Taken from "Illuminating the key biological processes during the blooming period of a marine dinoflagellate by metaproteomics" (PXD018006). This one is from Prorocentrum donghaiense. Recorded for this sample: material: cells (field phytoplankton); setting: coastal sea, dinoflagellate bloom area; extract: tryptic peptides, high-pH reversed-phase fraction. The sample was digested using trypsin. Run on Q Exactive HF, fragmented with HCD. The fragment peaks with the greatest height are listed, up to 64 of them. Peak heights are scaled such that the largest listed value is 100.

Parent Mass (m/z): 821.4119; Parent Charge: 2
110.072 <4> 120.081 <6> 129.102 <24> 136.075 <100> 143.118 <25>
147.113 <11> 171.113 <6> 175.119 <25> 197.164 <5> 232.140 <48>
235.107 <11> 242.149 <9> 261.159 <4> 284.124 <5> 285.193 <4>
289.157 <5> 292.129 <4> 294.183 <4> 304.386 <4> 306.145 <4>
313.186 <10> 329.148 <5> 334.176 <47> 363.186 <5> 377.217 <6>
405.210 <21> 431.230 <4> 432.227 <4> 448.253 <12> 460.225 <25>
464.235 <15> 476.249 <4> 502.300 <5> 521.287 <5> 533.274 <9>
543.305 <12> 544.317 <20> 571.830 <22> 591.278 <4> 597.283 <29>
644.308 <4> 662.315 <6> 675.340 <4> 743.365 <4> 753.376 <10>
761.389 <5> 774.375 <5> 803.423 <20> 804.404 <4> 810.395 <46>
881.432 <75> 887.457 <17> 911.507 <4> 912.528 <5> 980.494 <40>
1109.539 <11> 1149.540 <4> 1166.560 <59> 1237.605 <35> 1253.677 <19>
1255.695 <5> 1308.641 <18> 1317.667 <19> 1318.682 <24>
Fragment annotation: 175.119 = y1; 289.157 = y2; 460.225 = y4; 597.283 = y5; 753.376 = y7; 810.395 = y8; 881.432 = y9; 980.494 = y10; 1109.539 = y11; 1166.560 = y12; 1237.605 = y13; 1308.641 = y14; 171.113 = b2; 334.176 = b3; 405.210 = b4; 476.249 = b5; 533.274 = b6; 662.315 = b7; 761.389 = b8; 1149.540 = y12-NH3; 644.308 = b7-H2O; 743.365 = b8-H2O; 143.118 = a2; 377.217 = a4; 448.253 = a5; 235.107 = internal YA; 306.145 = internal YAA; 329.148 = internal AAGE; 110.072 = immonium H; 136.075 = immonium Y
Possible identities:
1. GLYAAGEVAGGVHGNNR (99%)
Chemical formula: C69H108N24O23
Precursor error: +4.5 ppm
Matched intensity: 65%
Bonds covered: 13 of 16
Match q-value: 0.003
Precursor neutral mass: 1640.809 Da
Cleavage: one end was not made by the enzyme
Residues whose order the peaks leave open: G1-L2, G11-V12, G14-N15